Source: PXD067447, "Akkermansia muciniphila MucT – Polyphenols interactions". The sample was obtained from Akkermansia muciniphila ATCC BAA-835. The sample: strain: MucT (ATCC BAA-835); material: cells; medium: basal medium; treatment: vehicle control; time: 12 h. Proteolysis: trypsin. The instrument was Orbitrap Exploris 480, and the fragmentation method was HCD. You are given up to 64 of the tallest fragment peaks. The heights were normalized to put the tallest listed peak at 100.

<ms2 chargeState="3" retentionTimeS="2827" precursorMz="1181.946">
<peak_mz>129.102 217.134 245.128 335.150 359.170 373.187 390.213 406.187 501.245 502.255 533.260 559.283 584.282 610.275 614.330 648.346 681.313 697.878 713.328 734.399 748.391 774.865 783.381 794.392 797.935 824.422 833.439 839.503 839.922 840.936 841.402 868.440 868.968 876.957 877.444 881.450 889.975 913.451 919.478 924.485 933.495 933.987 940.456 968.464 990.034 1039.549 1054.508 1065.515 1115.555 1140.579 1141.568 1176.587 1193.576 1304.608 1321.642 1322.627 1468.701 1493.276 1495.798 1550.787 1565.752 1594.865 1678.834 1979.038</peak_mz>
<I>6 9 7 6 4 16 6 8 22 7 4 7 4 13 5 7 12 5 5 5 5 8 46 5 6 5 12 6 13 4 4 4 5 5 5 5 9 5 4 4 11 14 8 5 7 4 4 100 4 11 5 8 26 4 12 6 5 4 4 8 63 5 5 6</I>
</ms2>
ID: LSPFGGPGAEQVNKIVAAELPFQQPSSLAGFAGCR
Conf.: confident, 99%
PTMs: none
Calculated monoisotopic mass: 3542.7980 Da
Explained intensity: 75%
Bonds covered: 19 of 34
Neutral mass: 3542.816 Da
Annotation: 1065.515 y11, 1565.752 y15, 783.381 y15(2+), 1193.576 y12, 501.245 internal PFQQ, 373.187 internal PFQ, 610.275 y6, 839.922 y16(2+), 833.439 b17(2+), 681.313 y7, 1321.642 y13, 933.495 b19(2+), 1140.579 b12, 217.134 internal PF-28, 774.865 y15-17(2+), 406.187 y4, 245.128 internal PF, 990.034 b20(2+), 559.283 b6, 1979.038 b20, 335.150 y3, 797.935 b16(2+), 1678.834 y16, 748.391 b15(2+), 794.392 y8, 868.968 b18(2+), 1468.701 y14, 1594.865 b16, 968.464 y10, 913.451 b10, 1304.608 y13-17, 1495.798 b15, 1493.276 y29(2+), 359.170 internal PFGG, 924.485 b19-18(2+), 533.260 y11(2+)